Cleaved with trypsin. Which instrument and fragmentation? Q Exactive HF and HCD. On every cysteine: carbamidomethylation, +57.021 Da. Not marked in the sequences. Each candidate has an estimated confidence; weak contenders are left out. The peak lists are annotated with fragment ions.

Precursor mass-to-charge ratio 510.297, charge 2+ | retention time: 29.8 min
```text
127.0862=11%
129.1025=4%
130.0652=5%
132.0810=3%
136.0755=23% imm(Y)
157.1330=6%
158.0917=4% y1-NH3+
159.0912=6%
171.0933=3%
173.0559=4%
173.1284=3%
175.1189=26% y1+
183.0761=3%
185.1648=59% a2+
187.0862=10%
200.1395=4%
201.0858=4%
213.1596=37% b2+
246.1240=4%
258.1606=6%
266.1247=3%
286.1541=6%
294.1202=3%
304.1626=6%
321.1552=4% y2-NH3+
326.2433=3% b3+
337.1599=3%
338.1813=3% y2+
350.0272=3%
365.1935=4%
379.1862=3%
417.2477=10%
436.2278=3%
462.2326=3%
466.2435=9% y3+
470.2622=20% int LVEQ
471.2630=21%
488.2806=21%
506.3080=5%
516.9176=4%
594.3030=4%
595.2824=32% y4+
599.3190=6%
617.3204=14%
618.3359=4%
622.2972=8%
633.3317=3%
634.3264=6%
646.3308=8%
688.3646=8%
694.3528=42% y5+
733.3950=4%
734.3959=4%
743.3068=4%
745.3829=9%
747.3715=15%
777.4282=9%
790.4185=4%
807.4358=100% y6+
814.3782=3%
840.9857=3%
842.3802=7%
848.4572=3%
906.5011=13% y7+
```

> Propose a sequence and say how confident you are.
1) IVLVEQYR, 0.99

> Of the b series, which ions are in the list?
b2 and b3.